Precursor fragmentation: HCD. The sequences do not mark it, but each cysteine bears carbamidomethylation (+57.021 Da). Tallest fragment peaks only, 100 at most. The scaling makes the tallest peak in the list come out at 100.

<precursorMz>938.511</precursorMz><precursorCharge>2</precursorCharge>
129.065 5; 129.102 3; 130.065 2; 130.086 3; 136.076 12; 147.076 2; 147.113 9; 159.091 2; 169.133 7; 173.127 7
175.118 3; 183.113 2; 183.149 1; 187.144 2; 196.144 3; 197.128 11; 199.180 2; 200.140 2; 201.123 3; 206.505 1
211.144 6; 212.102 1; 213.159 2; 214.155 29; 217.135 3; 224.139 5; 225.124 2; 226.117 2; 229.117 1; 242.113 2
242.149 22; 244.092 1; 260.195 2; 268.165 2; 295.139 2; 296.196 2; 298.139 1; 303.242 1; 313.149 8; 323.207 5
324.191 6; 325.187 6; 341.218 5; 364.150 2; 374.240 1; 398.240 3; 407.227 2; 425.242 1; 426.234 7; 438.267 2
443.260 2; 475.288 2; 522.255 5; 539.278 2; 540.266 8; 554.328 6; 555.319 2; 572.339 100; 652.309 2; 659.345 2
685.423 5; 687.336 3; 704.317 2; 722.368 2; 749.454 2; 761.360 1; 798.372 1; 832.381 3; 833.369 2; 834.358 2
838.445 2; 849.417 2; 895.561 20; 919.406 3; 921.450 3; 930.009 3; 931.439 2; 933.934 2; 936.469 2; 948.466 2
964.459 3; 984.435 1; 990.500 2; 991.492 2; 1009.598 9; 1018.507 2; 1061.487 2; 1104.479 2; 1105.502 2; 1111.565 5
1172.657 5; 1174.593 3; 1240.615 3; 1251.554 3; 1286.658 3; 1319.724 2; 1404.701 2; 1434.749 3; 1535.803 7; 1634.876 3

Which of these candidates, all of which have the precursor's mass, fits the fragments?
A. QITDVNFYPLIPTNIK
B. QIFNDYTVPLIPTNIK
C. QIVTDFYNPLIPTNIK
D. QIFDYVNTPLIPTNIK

C, sequence QIVTDFYNPLIPTNIK.

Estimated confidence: 99%
Ion assignments: y1-H2O = 129.10, y1-NH3 = 130.09, Imm-Y = 136.08, y1 = 147.11, int(VT-CO) = 173.13, int(VT-H2O) = 183.11, int(PL-CO) = 183.15, int(VT) = 201.12, int(PL) = 211.14, int(NP) = 212.10, int(IV) = 213.16, a2 = 214.16, b2-H2O = 224.14, b2-NH3 = 225.12, b2 = 242.15, y2 = 260.20, int(PTN-H2O) = 295.14, int(PTN) = 313.15, b3-H2O = 323.21, b3-NH3 = 324.19, int(NPL) = 325.19, b3 = 341.22, int(TDF) = 364.15, y3 = 374.24, b4-NH3 = 425.24, int(IPTN) = 426.23, int(NPLI) = 438.27, y4 = 475.29, b5-H2O = 539.28, b5-NH3 = 540.27, y5-H2O = 554.33, y5-NH3 = 555.32, y5 = 572.34, y6 = 685.42, b6-NH3 = 687.34, b7-H2O = 849.42, y8 = 895.56, parent-NH3++ = 930.01, y9 = 1009.60, b9-NH3 = 1061.49, y10 = 1172.66, b10-NH3 = 1174.59, b11-H2O = 1286.66, y11 = 1319.72, y12 = 1434.75, y13 = 1535.80, y14 = 1634.88